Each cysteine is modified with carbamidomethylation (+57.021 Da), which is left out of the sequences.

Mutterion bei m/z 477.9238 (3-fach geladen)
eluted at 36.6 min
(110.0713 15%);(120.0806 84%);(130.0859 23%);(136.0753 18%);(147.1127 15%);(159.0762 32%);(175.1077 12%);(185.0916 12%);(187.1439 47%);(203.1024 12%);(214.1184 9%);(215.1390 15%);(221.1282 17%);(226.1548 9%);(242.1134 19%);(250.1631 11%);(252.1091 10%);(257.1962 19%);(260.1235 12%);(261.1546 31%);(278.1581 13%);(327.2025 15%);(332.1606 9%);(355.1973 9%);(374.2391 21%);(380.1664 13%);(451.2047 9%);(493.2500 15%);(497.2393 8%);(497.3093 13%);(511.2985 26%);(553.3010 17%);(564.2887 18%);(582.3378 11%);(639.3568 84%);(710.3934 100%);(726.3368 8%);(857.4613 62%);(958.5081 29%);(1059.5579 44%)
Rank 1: TGTITTFAGAHNLK
Chance of being right: 99%
Also possible: none
Modifications: none | Theoretical neutral mass: 1430.7518 Da | Mass error: -1.5 ppm | Explained intensity: 75% | Source protein: Tr-type G domain-containing protein (A0A5K4F8X9) | Protein's organism: Schistosoma mansoni
Peak identities: {"imm H": 110.0713, "imm F": 120.0806, "y_1-NH3": 130.0859, "y_1": 147.1127, "b_2": 159.0762, "int(TT-CO)": 175.1077, "int(TT-H2O)": 185.0916, "int(TI-CO)": 187.1439, "int(TT)": 203.1024, "int(TI)": 215.1390, "b_3-H2O": 242.1134, "int(HN)": 252.1091, "b_3": 260.1235, "b_4-H2O": 355.1973, "y_3": 374.2391, "int(GAHN)": 380.1664, "y_4": 511.2985, "y_5": 582.3378, "y_6": 639.3568, "y_7": 710.3934, "y_8": 857.4613, "y_9": 958.5081, "y_10": 1059.5579}

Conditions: The sample was taken from Schistosoma mansoni. The digestion used trypsin. The peptides were measured on Q Exactive HF.